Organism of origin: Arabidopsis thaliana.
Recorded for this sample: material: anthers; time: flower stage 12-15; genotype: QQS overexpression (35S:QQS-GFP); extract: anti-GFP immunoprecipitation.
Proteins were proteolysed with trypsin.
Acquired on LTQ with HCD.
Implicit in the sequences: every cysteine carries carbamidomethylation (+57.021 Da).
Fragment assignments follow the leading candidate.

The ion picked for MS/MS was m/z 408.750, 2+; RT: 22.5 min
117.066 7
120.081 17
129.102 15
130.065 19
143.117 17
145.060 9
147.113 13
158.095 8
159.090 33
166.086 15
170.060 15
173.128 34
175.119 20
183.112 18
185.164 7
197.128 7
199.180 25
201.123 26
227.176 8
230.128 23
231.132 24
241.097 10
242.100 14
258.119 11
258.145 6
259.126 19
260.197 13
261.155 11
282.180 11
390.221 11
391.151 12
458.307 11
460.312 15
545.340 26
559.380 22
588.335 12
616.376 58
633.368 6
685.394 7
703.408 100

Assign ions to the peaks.
- 175.119: y1 +R
- 458.307: y4 +GLI
- 545.340: y5 +S
- 616.376: y6 +A
- 703.408: y7 +S
- 201.123: b2 +IS
- 685.394: y7-H2O
- 183.112: b2-H2O
- 173.128: a2
- 117.066: int. SG-CO
- 145.060: int. SG
- 199.180: int. LI-CO
- 227.176: int. LI
- 258.145: int. SGL

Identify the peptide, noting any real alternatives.
1) ISASGLIR | 99%

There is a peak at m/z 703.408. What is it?
Identity of m/z 703.408: y7 - the last 7 residues (SASGLIR), charge 1+.